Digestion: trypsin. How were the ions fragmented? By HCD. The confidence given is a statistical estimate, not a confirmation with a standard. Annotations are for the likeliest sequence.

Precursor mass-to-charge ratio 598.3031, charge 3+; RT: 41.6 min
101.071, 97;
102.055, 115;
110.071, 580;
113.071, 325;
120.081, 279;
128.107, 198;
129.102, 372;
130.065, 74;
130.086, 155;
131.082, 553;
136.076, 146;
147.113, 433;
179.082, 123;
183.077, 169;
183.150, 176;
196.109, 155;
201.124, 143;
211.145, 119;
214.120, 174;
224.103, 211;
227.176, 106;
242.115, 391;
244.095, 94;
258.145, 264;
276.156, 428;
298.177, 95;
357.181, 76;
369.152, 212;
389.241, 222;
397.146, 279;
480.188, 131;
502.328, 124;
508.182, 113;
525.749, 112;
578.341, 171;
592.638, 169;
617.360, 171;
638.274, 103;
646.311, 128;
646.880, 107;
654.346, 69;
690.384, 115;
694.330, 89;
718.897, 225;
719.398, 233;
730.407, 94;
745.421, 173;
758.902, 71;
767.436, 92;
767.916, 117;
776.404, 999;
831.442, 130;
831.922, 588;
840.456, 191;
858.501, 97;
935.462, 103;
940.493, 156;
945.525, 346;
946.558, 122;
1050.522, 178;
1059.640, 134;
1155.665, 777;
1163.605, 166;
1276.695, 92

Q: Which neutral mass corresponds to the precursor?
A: With 1.00728 as the proton mass, (m/z − 1.00728) × 3 = 1791.887 Da.

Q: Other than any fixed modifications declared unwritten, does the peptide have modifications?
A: Affirmative: acetylation on the N-terminus.

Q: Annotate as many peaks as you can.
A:
101.071 immonium Q
102.055 immonium E
110.071 immonium H
129.102 y1-H2O
130.086 y1-NH3
147.113 y1
183.150 internal PL-CO
201.124 internal LS
211.145 internal PL
214.120 a2
224.103 b2-H2O
227.176 internal LI
242.115 b2
244.095 internal QD
258.145 y2-H2O
276.156 y2
298.177 internal PLS
357.181 internal LQD
389.241 y3
397.146 internal DGSH
502.328 y4
578.341 y10++
592.638 precursor-NH3+++
617.360 y5
646.311 b12++
654.346 internal PLSLQD
690.384 y12++
694.330 b13-NH3++
718.897 y13++
719.398 y13++ 13C
745.421 y6
776.404 y14++
831.442 y15-H2O++
831.922 y15-NH3++
858.501 y7
945.525 y8
1155.665 y10

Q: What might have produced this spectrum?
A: (+42.01)-AQDGSHPLSLQDLIEK (confidence 90%)

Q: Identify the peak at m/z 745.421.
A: At m/z 745.421: y6, corresponding to the last 6 residues (QDLIEK), charge 1+.

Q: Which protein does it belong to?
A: Protein transport protein Sec31A (SEC31A, O94979), residues 708 to 723.